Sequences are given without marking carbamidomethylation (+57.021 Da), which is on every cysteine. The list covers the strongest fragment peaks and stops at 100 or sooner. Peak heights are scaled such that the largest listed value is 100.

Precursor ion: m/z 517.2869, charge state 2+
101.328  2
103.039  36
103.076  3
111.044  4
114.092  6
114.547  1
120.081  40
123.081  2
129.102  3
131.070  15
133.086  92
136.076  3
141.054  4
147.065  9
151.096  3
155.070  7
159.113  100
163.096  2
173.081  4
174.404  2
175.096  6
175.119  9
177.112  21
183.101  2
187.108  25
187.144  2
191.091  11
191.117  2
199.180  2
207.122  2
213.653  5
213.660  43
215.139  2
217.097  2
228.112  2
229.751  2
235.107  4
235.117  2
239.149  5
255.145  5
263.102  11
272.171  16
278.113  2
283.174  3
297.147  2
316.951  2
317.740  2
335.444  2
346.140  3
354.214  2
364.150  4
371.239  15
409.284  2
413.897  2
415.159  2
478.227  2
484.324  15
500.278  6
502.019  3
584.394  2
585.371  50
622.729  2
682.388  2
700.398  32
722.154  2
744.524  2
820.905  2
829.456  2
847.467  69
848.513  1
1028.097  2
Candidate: SVFDTIVPR (0.99)
Mods: none
Monoisotopic mass: 1032.5604 Da
Precursor mass error: -1.1 ppm
Matched intensity: 54%
Backbone bonds with an ion: 7 of 8
Stretches of unproven order: S1-V2
Ion assignments:
y1	175.119
y2	272.171
y3	371.239
y4	484.324
y5	585.371
y6	700.398
y7	847.467
b2	187.108
y2-NH3	255.145
y3-NH3	354.214
y6-H2O	682.388
y7-H2O	829.456
a2	159.113
int(TI-CO)	187.144
int(TI)	215.139
int(FD-CO)	235.107
int(FD)	263.102
int(FDT-H2O)	346.140
int(FDT)	364.150
imm(F)	120.081

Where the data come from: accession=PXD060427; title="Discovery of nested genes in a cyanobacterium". organism=Synechocystis sp. PCC 6803. Cleavage enzyme: trypsin. Spectra were acquired on Q Exactive HF. Note that fragments of known charge are reported as if singly charged.